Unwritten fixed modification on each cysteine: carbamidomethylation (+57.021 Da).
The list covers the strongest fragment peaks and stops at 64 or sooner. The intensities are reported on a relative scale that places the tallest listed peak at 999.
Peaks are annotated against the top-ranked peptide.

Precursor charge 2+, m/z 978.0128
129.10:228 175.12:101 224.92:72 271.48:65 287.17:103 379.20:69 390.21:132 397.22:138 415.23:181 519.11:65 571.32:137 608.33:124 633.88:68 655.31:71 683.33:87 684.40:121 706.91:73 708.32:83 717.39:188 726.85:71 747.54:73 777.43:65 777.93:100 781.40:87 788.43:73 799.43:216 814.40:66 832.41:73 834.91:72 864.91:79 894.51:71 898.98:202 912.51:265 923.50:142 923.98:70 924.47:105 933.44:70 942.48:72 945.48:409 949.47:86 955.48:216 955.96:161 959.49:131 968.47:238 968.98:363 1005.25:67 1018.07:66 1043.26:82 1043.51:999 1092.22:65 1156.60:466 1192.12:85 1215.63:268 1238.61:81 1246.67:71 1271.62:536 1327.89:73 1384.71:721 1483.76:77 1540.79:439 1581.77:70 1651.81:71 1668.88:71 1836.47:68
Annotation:
175.12  y1
287.17  b3
390.21  y4
397.22  b4-H2O
415.23  b4
571.32  b6
684.40  b7
717.39  y7
799.43  b8
814.40  y8-H2O
832.41  y8
894.51  b9-H2O
898.98  y17++
912.51  b9
942.48  y18++
1043.51  y10
1156.60  y11
1238.61  b12
1271.62  y12
1384.71  y13
1483.76  y14
1540.79  y15
1651.81  y16-NH3
1668.88  y16
Peptide matches:
* ASKQGVLDLPNDVVEGSAR: 0.99
Modifications: none
Monoisotopic mass: 1954.0120 Da
Precursor mass error: -0.5 ppm
Matched intensity: 55%
Bonds covered: 13 of 18
Measured neutral mass: 1954.011 Da

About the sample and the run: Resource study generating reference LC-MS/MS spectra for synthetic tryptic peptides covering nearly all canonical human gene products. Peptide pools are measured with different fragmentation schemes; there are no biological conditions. Sample conditions: run type: standard. Frag. method: HCD. Sample: chemically synthesised peptides.